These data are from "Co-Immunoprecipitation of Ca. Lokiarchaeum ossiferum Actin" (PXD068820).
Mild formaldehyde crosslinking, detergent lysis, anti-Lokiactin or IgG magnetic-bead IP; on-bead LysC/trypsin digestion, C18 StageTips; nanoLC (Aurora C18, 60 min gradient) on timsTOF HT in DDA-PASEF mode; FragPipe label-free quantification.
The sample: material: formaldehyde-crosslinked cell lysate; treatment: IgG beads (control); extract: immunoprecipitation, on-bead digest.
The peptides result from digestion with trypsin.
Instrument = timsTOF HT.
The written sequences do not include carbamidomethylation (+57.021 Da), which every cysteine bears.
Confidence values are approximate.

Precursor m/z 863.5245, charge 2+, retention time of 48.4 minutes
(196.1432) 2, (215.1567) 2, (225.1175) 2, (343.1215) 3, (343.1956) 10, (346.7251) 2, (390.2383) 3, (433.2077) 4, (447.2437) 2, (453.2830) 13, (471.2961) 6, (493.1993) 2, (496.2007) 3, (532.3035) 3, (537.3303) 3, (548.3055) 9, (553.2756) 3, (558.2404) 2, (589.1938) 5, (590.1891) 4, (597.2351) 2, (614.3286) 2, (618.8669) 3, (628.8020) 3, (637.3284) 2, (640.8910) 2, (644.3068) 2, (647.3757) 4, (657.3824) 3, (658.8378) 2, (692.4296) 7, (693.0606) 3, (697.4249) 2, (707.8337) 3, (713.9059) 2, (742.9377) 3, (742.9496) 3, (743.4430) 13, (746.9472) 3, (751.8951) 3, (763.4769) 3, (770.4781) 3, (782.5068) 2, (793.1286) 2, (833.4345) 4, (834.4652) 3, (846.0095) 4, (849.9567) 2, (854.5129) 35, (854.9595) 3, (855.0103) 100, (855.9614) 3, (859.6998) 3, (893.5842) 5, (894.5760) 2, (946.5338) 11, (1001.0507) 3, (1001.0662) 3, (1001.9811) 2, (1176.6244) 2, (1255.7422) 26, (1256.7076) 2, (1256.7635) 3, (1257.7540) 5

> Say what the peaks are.
390.2383 -> y4; 548.3055 -> y6; 647.3757 -> y7; 946.5338 -> y9; 1255.7422 -> y12; 692.4296 -> y13 2+; 742.9496 -> y14 2+; 343.1956 -> b3; 471.2961 -> b4; 893.5842 -> b8; 453.2830 -> b4-H2O; 763.4769 -> b7-NH3; 854.5129 -> parent-H2O 2+; 855.0103 -> parent-NH3 2+

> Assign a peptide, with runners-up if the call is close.
QITKPLVIWVTGTAAK
Estimated confidence: 0.99

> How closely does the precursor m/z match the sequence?
We calculate m/z 863.5167, so the error is +9.0 ppm.

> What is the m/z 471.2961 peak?
What appears at m/z 471.2961 is b4, namely the first 4 residues (QITK), charge 1+.

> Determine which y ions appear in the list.
y4, y6, y7, y9, y12, y13 and y14.